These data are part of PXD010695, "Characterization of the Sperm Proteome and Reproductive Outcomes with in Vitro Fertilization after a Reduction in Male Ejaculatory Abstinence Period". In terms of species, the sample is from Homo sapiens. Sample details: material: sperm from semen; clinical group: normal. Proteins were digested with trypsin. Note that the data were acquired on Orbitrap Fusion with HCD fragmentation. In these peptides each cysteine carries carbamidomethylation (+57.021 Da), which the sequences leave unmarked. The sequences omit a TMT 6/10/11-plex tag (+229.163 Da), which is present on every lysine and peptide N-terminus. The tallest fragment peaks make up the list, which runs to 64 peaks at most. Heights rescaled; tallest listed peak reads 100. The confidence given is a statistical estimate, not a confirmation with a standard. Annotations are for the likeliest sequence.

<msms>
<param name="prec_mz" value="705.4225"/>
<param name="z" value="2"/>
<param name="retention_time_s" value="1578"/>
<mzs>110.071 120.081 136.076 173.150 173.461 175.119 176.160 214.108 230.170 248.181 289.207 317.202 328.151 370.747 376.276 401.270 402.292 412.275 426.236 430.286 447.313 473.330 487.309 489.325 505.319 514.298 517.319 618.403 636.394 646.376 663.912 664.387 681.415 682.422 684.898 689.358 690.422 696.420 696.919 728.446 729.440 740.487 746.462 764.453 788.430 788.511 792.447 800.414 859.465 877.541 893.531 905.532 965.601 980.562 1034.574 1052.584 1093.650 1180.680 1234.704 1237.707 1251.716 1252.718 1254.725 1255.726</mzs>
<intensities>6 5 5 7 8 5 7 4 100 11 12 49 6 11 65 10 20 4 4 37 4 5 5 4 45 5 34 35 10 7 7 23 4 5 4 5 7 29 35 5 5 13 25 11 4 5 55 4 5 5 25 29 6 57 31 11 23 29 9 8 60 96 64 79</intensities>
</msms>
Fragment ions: y1 = 376.28, y2 = 505.32, y3 = 618.40, y4 = 746.46, y5 = 893.53, y6 = 980.56, y7 = 1093.65, b1 = 317.20, b2 = 430.29, b3 = 517.32, b4 = 664.39, b5 = 792.45, b6 = 905.53, b7 = 1034.57, y2-H2O = 487.31, y4-H2O = 728.45, y4-NH3 = 729.44, b2-H2O = 412.28, b4-H2O = 646.38, a1 = 289.21, a2 = 402.29, a3 = 489.33, a4 = 636.39, a5 = 764.45, a6 = 877.54, precursor-H2O++ = 696.42, immonium F = 120.08, whole tag = 230.17, precursor-H2O++ M+1 = 696.92
Likeliest peptide: SISFQIEK [confident]
Elemental formula: C59[13C]8H110N12[15N]2O18; Error: -1.9 ppm; Intensity explained: 60%; Backbone bonds with an ion: 7 of 7; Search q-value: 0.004; From protein: Semenogelin-2 (SEMG2, Q02383); Position in protein: 493-500; Protein's organism: Homo sapiens; Observed mass: 1408.830 Da